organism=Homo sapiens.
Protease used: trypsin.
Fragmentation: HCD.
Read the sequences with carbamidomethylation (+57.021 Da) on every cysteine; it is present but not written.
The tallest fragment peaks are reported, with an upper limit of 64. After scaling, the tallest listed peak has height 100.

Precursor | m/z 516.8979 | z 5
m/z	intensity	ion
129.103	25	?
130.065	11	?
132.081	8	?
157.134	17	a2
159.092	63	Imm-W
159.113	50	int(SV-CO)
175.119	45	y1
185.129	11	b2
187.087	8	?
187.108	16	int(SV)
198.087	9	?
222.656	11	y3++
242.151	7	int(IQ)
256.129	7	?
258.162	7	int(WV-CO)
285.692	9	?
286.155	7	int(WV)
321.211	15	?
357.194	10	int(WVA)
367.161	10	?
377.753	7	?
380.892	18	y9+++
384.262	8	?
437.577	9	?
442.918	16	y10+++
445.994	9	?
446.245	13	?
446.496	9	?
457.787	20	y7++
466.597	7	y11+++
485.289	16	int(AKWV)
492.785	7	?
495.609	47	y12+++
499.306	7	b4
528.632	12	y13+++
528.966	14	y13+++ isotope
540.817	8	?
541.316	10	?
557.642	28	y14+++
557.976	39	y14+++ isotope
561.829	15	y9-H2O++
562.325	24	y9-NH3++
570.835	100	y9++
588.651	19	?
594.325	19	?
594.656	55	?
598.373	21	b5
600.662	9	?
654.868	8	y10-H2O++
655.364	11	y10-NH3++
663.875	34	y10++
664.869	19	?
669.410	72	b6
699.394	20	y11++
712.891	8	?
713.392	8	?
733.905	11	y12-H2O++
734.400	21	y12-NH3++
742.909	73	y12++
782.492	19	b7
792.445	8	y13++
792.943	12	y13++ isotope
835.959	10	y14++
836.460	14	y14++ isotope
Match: LAKWVAIQSVSAWPEKRGEIRR - very strong
Chemical formula: C117H190N36O30 | Precursor mass error: +3.2 ppm | Bonds covered: 14 of 21 | Protein: Cytosolic non-specific dipeptidase (CNDP2, Q96KP4) | Organism: Homo sapiens | Order not shown by the fragments: L1-A2, K3-W4, P14-E15, K16-E19, I20-R21